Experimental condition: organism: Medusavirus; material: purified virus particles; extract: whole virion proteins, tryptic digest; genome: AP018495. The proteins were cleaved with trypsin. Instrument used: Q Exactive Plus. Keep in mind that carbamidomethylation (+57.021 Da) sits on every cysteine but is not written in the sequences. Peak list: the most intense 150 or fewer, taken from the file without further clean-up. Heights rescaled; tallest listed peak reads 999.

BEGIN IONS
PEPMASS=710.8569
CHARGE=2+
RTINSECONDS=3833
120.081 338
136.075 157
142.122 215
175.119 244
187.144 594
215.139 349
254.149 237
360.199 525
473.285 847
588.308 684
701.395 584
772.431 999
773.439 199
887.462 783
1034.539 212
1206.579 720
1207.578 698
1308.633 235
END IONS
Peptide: LTGDFDALDIANR (confidence 0.99)
Calculated mass: 1419.6994 Da | Mass error: -0.1 ppm | Precursor neutral mass: 1419.699 Da
Peak labels:
120.081 → imm(F)
175.119 → y1
187.144 → a2
215.139 → b2
254.149 → b3-H2O
360.199 → y3
473.285 → y4
588.308 → y5
701.395 → y6
772.431 → y7
773.439 → y7 iso1
887.462 → y8
1034.539 → y9
1206.579 → y11
1207.578 → y11 iso1